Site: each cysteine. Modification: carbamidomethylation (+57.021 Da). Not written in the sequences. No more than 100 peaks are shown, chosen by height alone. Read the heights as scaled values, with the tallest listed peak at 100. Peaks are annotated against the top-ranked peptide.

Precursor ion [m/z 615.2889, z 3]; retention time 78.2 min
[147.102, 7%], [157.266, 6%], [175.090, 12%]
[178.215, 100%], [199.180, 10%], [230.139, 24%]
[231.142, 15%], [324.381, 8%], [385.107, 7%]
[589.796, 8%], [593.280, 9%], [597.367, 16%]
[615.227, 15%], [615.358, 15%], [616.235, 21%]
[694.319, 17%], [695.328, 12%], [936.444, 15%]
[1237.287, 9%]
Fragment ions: a2 (175.090); y9^2+ (589.796); y5 (593.280); y6 (694.319); y6 M+1 (695.328); y8 (936.444)
Call: AMMNAFK[GG]EITTMADR
Probability: 0.90
Modified residues: a diglycine remnant of ubiquitin on K7
Formula: C76H126N22O25S3
Error: +1.2 ppm
Share of listed intensity explained: 22%
Stretches of unproven order: A1-F6, E8-I9, T11-R15

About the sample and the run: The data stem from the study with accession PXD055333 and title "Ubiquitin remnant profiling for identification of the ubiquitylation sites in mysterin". The origin of the sample is Homo sapiens. Experimental condition: strain: HEK293T; material: cells; genotype: mysterin ATPase mutant (K2426A/K2775A) overexpression; extract: K-ε-GG ubiquitin remnant peptide enrichment. The enzyme used for digestion was trypsin. Fragmentation by HCD; spectra measured on Orbitrap Fusion Lumos.